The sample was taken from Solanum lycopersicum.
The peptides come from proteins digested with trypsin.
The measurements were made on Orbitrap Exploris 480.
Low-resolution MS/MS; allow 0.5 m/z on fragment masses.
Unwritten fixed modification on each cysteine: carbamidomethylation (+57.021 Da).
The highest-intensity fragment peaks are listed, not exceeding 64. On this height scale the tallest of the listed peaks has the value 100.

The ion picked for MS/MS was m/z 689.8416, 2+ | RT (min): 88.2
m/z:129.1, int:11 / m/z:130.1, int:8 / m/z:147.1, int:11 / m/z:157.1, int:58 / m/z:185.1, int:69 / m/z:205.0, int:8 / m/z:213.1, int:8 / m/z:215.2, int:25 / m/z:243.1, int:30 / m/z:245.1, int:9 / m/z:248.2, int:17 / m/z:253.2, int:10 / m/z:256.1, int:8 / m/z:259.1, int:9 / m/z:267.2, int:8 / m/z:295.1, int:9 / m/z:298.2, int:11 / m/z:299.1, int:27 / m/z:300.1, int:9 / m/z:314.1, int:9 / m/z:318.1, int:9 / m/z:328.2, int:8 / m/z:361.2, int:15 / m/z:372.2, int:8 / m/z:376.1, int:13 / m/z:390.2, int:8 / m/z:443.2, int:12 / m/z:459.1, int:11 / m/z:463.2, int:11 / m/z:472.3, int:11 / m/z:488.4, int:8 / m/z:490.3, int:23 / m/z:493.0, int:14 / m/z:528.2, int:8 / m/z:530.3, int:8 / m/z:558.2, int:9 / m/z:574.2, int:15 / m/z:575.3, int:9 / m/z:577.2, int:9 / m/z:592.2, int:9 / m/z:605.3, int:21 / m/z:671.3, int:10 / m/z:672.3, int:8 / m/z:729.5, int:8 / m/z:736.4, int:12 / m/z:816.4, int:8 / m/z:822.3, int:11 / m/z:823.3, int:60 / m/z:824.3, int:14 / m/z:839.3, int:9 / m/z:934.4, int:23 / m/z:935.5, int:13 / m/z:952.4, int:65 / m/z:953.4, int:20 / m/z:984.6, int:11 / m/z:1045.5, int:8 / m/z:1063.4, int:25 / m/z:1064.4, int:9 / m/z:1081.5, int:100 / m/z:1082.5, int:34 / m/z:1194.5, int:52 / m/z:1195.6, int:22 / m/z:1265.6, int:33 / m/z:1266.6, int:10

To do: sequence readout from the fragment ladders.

The uncharged mass of the precursor at m/z 689.8416 (2+) is 1377.669 Da.

y series, C-terminal residue first, counted from water plus a proton (19.018):
y1 147.1: +128.1 = K/Q
y2 248.2: +101.1 = T
y3 361.2: +113.0 = L/I
y4 490.3: +129.1 = E
y5 605.3: +115.0 = D
y6 736.4: +131.1 = M
y7 823.3: +86.9 = S
y8 952.4: +129.1 = E
y9 1081.5: +129.1 = E
y10 1194.5: +113.0 = L/I
y11 1265.6: +71.1 = A
From the end of the y ladder to the whole peptide (MH+): 113.1 = L/I

b series, reading in from the N-terminus, initial value a proton (1.007):
b2 185.1: +184.1 = a gap consistent with A + L/I, or P + S
b3 298.2: +113.1 = L/I

The spectrum matches IAIEESMDELTK, whose calculated mass is 1377.670 Da. The ladders do not distinguish L from I or K from Q.

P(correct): 0.99
Ion assignments: 129.1 = y1-H2O+; 147.1 = y1+; 157.1 = a2+; 185.1 = b2+; 248.2 = y2+; 298.2 = b3+; 361.2 = y3+; 472.3 = y4-H2O+; 490.3 = y4+; 528.2 = a5+; 605.3 = y5+; 736.4 = y6+; 823.3 = y7+; 824.3 = y7+ iso1; 934.4 = y8-H2O+; 935.5 = y8-H2O+ iso1; 952.4 = y8+; 953.4 = y8+ iso1; 1063.4 = y9-H2O+; 1081.5 = y9+; 1082.5 = y9+ iso1; 1194.5 = y10+; 1195.6 = y10+ iso1; 1265.6 = y11+; 1266.6 = y11+ iso1